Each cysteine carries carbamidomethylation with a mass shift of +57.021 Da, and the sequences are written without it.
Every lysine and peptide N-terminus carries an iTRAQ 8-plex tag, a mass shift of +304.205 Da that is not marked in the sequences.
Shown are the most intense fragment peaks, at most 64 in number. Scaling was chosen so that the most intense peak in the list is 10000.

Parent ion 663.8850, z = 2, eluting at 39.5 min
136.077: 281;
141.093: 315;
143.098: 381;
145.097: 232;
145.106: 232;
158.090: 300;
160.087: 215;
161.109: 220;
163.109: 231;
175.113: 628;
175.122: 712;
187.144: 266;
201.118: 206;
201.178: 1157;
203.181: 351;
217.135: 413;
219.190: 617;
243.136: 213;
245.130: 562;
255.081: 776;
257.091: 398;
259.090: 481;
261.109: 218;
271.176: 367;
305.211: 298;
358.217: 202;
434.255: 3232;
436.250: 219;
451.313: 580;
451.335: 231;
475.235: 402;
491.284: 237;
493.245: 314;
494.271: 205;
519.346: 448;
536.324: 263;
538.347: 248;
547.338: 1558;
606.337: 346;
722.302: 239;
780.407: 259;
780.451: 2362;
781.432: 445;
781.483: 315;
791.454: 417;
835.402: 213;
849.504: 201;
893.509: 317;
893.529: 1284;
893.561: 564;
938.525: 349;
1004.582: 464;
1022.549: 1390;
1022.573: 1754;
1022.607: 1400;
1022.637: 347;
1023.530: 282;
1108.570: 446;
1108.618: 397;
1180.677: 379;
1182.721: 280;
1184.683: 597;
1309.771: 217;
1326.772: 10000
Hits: {"ELPFFTLR": "high, 99%"}
Modified residues: only the fixed ones; Theoretical neutral mass: 1325.7650 Da; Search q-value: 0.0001; Neutral mass: 1325.755 Da; Residues whose order the peaks leave open: P3-F4, T6-L7
Assigned peaks:
p	1326.772
b1	434.255
y6	780.451
b2	547.338
y7	893.529
y1	175.122
a2	519.346
b4	791.454
y2-NH3	271.176
b5	938.525
int. PFFT	493.245
y1-NH3	158.090
tag ion	305.211
y4	536.324

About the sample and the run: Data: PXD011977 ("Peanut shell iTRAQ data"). Origin (species): Arachis hypogaea. Experimental condition: run type: fraction series; material: shell; extract: high-pH reversed-phase peptide fraction; itraq channels: mixed treatment conditions. Digestion enzyme: trypsin. The instrument was TripleTOF 5600.